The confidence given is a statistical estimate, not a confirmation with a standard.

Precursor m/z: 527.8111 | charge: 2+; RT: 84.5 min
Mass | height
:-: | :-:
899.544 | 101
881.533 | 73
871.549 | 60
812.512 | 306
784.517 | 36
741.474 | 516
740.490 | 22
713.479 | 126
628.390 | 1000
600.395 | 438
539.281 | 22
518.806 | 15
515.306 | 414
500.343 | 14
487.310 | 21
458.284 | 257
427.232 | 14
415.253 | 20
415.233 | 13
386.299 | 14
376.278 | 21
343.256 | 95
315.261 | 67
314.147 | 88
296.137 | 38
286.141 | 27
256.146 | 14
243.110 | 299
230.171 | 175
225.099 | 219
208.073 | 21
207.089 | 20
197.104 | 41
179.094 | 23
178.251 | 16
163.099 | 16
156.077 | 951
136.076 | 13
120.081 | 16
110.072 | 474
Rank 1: [TMT6plex]-IDGLIASH (0.99)
Modified residues: a TMT 6/10/11-plex tag on the N-terminus; Formula: C44[13C]4H80N11[15N]O14; Theoretical neutral mass: 1053.6021 Da; Intensity explained: 95%; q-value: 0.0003; Protein's organism: Desulfitobacterium hafniense; Peptide ends: one end was not made by the enzyme; Residues the ladder does not order: none
Matched peaks: imm(H) (110.072); y1 (156.077); y2-18 (225.099); intact tag (230.171); y2 (243.110); internal-DGL (286.141); y3-18 (296.137); y3 (314.147); a1 (315.261); b1 (343.256); y4 (427.232); b2 (458.284); a3 (487.310); b3 (515.306); precursor-18^2 (518.806); a4 (600.395); b4 (628.390); a5 (713.479); b5 (741.474); a6 (784.517); b6 (812.512); a7 (871.549); b7-18 (881.533); b7 (899.544)

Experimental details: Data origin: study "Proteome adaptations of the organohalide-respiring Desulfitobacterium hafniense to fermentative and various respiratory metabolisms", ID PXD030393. The sample originates from Desulfitobacterium hafniense DCB-2. Conditions of this sample: strain: DCB-2; material: cells; extract: OFF-Gel peptide fraction; fraction: 05. Digest: trypsin. Fragmentation was carried out by HCD, with Orbitrap Fusion Lumos as the instrument.